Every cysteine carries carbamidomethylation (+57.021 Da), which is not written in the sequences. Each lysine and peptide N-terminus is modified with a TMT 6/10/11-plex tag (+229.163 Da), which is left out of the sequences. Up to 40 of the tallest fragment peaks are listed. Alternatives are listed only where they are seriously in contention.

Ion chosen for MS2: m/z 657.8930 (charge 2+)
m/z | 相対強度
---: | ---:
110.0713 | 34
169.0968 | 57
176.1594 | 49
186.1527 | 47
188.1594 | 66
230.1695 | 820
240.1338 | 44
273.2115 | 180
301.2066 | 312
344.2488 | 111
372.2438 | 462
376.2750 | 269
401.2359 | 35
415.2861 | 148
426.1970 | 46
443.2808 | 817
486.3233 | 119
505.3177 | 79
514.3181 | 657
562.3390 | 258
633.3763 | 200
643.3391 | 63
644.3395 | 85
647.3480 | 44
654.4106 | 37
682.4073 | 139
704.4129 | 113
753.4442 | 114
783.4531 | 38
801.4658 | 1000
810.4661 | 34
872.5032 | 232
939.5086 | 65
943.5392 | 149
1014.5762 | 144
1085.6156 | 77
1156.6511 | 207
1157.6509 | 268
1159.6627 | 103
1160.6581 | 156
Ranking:
#1 AAAAPAAGEK - 0.99
Modified residues: only the fixed ones
Formula: C52[13C]8H101N13[15N]2O17
Precursor error: +0.4 ppm
Explained intensity: 85%
Backbone bonds with an ion: 9 of 9
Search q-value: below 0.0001
Order not shown by the fragments: none
Identified fragments: 376.2750 -> y1 +K; 505.3177 -> y2 +E; 562.3390 -> y3 +G; 633.3763 -> y4 +A; 704.4129 -> y5 +A; 801.4658 -> y6 +P; 401.2359 -> y6(2+); 872.5032 -> y7 +A; 943.5392 -> y8 +A; 1014.5762 -> y9 +A; 301.2066 -> b1 +A; 372.2438 -> b2 +A; 443.2808 -> b3 +A; 514.3181 -> b4 +A; 682.4073 -> b6 +PA; 753.4442 -> b7 +A; 810.4661 -> b8 +G; 939.5086 -> b9 +E; 783.4531 -> y6-18; 273.2115 -> a1; 344.2488 -> a2; 415.2861 -> a3; 486.3233 -> a4; 654.4106 -> a6; 169.0968 -> AP internal; 240.1338 -> AAP internal; 426.1970 -> PAAGE internal; 230.1695 -> tag ion

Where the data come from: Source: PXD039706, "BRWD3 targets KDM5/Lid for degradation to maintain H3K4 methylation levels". In terms of species, the sample is from Drosophila melanogaster. Recorded for this sample: material: embryos; time: 18-24 h after egg laying; extract: anti-HA immunoprecipitation; mixed conditions: BRWD3-HA IP and Oregon-R control IP, 3 replicates each. Digested with trypsin. Tandem mass spectra were obtained on Orbitrap Fusion by means of HCD fragmentation.